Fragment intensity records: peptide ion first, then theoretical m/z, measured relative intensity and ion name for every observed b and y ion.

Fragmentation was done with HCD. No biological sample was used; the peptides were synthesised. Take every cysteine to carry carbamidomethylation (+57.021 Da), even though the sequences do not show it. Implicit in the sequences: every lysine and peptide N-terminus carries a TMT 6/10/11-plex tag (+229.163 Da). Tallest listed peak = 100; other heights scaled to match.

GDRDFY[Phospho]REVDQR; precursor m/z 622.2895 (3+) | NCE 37
175.12 = 10 (y1), 279.66 = 1 (b3++), 303.18 = 100 (y2), 337.18 = 6 (b4++), 402.22 = 10 (b2), 418.20 = 2 (y3), 517.27 = 2 (y4), 558.32 = 1 (b3)
596.76 = 8 (y8++), 610.28 = 3 (b7++), 646.32 = 3 (y5), 654.27 = 1 (y9++), 673.35 = 5 (b4), 674.80 = 4 (b8++), 724.33 = 11 (b9++), 732.33 = 3 (y10++)
781.85 = 37 (b10++), 845.87 = 4 (b11++)

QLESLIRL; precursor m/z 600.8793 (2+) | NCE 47
132.10 = 4 (y1), 288.20 = 23 (y2), 358.23 = 87 (b1), 401.29 = 13 (y3), 471.31 = 44 (b2), 514.37 = 9 (y4), 535.33 = 3 (b7++), 600.36 = 78 (b3)
687.39 = 100 (b4), 730.45 = 20 (y6), 800.47 = 28 (b5), 843.53 = 6 (y7)

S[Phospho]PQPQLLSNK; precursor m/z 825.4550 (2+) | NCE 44
376.28 = 81 (y1), 397.17 = 66 (b1), 490.32 = 39 (y2), 577.35 = 100 (y3), 622.28 = 11 (b3), 690.43 = 57 (y4), 803.52 = 29 (y5), 931.58 = 6 (y6)
1028.63 = 45 (y7)

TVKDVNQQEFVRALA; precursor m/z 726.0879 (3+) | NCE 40
203.14 = 6 (y2), 430.28 = 43 (y4), 501.32 = 100 (b5++), 529.35 = 21 (y5), 558.34 = 12 (b6++), 622.37 = 11 (b7++), 676.41 = 14 (y6), 686.40 = 19 (b8++)
750.92 = 28 (b9++), 805.46 = 9 (y7), 824.46 = 20 (b10++), 873.99 = 19 (b11++), 933.52 = 8 (y8), 952.04 = 4 (b12++), 1175.62 = 42 (y10)

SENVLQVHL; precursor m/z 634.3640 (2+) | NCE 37
269.16 = 100 (y2), 317.20 = 4 (b1), 368.23 = 11 (y3), 446.24 = 10 (b2), 496.29 = 2 (y4), 560.29 = 47 (b3), 568.82 = 5 (b8++), 609.37 = 2 (y5)
659.36 = 98 (b4), 772.44 = 68 (b5), 900.50 = 88 (b6), 999.57 = 27 (b7)